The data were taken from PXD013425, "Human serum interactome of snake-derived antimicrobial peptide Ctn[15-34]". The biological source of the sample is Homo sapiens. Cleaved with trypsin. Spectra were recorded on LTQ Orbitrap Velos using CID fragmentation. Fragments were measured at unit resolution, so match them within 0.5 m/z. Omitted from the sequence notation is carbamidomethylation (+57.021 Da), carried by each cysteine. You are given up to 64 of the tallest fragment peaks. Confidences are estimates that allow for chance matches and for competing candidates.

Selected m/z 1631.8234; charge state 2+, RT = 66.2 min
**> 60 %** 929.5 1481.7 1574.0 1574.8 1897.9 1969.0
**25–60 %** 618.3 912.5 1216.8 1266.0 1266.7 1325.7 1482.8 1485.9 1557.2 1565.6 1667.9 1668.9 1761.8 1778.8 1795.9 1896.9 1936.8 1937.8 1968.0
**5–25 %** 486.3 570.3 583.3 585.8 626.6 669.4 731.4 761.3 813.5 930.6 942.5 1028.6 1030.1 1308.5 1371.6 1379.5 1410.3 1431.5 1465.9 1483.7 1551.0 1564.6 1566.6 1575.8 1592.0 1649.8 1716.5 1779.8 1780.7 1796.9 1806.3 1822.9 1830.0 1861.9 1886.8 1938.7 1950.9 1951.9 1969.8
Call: DQFNLIVFSTEATQ[Deamidated]WRPSLVPASAENVNK
Est. probability: 65%
Runners-up: DQFNLIVFSTEATQWRPSLVPASAENVNK at M+1, 10%; DQFNLIVFSTEATQWR[Deamidated]PSLVPASAENVNK, 5%; something else, 20%
Measured neutral mass: 3261.632 Da
Matched peaks for the leading candidate: 1574.8 (y28^2), 1481.7 (y14), 929.5 (y9), 1969.0 (y18), 1667.9 (y15), 1266.7 (y23^2), 1325.7 (y13), 1482.8 (y14 isotope), 1668.9 (y15 isotope), 1778.8 (y16-18), 618.3 (b5), 1028.6 (y10), 1779.8 (y16-18 isotope), 1649.8 (y15-18), 761.3 (y7), 1796.9 (y16), 930.6 (y9 isotope), 813.5 (b7-17), 731.4 (b6), 1969.8 (y18 isotope)